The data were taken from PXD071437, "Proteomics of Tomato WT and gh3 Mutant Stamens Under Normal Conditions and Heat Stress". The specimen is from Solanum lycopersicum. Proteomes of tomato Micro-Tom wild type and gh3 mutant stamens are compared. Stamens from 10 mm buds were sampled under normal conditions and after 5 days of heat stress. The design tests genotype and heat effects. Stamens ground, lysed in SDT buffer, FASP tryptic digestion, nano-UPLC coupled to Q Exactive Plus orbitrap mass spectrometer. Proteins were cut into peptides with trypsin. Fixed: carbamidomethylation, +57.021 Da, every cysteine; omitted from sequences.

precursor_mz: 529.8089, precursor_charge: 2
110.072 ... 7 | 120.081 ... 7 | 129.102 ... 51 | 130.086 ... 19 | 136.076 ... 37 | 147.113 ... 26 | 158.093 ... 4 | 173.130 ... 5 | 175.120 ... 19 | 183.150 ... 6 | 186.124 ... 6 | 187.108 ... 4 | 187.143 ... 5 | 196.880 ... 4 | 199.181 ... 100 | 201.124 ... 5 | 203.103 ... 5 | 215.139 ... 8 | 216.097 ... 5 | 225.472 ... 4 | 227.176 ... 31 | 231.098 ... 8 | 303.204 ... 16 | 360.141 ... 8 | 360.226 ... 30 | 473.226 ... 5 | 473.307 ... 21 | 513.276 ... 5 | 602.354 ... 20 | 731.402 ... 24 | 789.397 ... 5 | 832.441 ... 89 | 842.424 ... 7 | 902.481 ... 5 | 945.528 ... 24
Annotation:
| m/z | ion |
|---|---|
| 129.102 | y1-H2O |
| 130.086 | y1-NH3 |
| 147.113 | y1 |
| 187.143 | internal-LT-CO |
| 199.181 | a2 |
| 203.103 | internal-TE-CO |
| 215.139 | internal-LT |
| 227.176 | b2 |
| 231.098 | internal-TE |
| 303.204 | y3 |
| 360.141 | internal-TEE |
| 360.226 | y4 |
| 473.226 | internal-LTEE |
| 473.307 | y5 |
| 602.354 | y6 |
| 731.402 | y7 |
| 832.441 | y8 |
| 945.528 | y9 |
First choice: ILTEEIGGVK
ID confidence: 99%
Calculated mass: 1057.6019 Da
Protein: Eukaryotic translation initiation factor 3 subunit I (LOC101262979, A0A3Q7JK86)
Protein positions: 276-285
Taxon: Solanum lycopersicum
Neutral mass: 1057.603 Da